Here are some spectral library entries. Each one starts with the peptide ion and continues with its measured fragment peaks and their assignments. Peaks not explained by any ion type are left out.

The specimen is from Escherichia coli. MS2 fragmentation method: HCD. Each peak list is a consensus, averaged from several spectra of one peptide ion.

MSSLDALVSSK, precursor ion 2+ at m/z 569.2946
129.103|0.498 [y1-18]
147.113|0.295 [y1]
191.085|0.917 [a2]
201.070|0.245 [b2-18]
219.081|0.384 [b2]
234.145|0.275 [y2]
288.102|0.536 [b3-18]
321.177|0.961 [y3]
387.188|0.271 [int SLDA]
420.246|0.632 [y4]
533.329|0.323 [y5]
604.368|0.538 [y6]
719.393|1.000 [y7]
832.479|0.257 [y8]
919.511|0.565 [y9]
1006.538|0.655 [y10]
Chance of being right: 0.99

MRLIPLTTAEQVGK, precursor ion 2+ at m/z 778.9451
129.103|0.648 [y1-18]
130.087|0.224 [y1-17]
147.114|0.414 [y1]
186.125|0.213 [y2-18]
187.109|0.082 [y2-17]
201.088|0.063 [int AE]
204.135|1.000 [y2]
215.140|0.112 [int LT]
227.177|0.063 [int LI]
240.098|0.069 [int EQ-18]
258.110|0.082 [int EQ]
271.124|0.160 [b2-17]
288.150|0.085 [b2]
303.205|0.493 [y3]
384.210|0.146 [b3-17]
401.236|0.079 [b3]
413.253|0.086 [b7^2]
414.240|0.141 [y4-17]
431.262|0.196 [y4]
454.775|0.179 [b8-18^2]
486.325|0.113 [a4]
490.294|0.244 [b9-18^2]
499.298|0.089 [b9^2]
514.321|0.702 [b4]
560.305|0.111 [y5]
563.822|0.137 [b10^2]
613.326|0.107 [int PLTTAE]
627.852|0.081 [b11^2]
631.351|0.074 [y6]
724.461|0.126 [b6]
732.396|0.074 [y7]
769.940|0.170 [parent-18^2]
770.444|0.272 [parent-17^2]
825.506|0.193 [b7]
833.440|0.069 [y8]
926.555|0.171 [b8]
997.592|0.256 [b9]
1043.579|0.396 [y10]
1098.632|0.087 [a10]
1126.634|0.622 [b10]
1226.710|0.131 [a11]
1254.694|0.535 [b11]
1325.766|0.351 [a12]
1353.760|0.387 [b12]
1410.790|0.187 [b13]
Chance of being right: 0.99